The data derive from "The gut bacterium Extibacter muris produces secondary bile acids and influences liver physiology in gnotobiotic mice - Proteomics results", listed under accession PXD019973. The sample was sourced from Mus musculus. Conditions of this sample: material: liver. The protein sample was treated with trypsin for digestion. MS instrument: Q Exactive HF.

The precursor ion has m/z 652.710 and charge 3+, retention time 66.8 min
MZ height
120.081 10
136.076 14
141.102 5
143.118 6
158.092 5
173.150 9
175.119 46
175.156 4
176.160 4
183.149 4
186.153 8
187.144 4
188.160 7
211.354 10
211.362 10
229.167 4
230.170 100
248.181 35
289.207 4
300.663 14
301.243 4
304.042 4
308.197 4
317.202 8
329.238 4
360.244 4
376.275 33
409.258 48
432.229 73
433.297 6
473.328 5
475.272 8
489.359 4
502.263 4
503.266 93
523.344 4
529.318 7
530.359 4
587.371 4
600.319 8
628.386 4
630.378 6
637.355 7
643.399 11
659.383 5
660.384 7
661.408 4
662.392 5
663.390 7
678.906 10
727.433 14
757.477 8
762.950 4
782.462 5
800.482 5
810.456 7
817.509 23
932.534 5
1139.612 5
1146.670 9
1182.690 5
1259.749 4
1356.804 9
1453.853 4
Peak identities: 175.119 y1, 817.509 y5, 409.258 y5++, 932.534 y6, 1146.670 y8, 1259.749 y9, 630.378 y9++, 1356.804 y10, 678.906 y10++, 1453.853 y11, 727.433 y11++, 762.950 y12++, 317.202 b1, 432.229 b2, 503.266 b3, 600.319 b4, 810.456 b6, 1139.612 b9, 158.092 y1-NH3, 800.482 y5-NH3, 289.207 a1, 475.272 a3, 782.462 a6, 308.197 internal-PPL, 637.355 internal-PPLTLD, 643.399 internal-DGIK(tmt), 230.170 intact tag
Potential peptides:
1) (tmt)-SDAPPLTLDGIK(tmt)DR 99%
Modified residues: a TMT 6/10/11-plex tag on the N-terminus and a TMT 6/10/11-plex tag on K12
Explained intensity: 65%
Bonds covered: 9 of 13
Species: Mus musculus
Precursor neutral mass: 1955.108 Da
Termini: one end was not made by the enzyme
Stretches of unproven order: T7-L8, G10-D13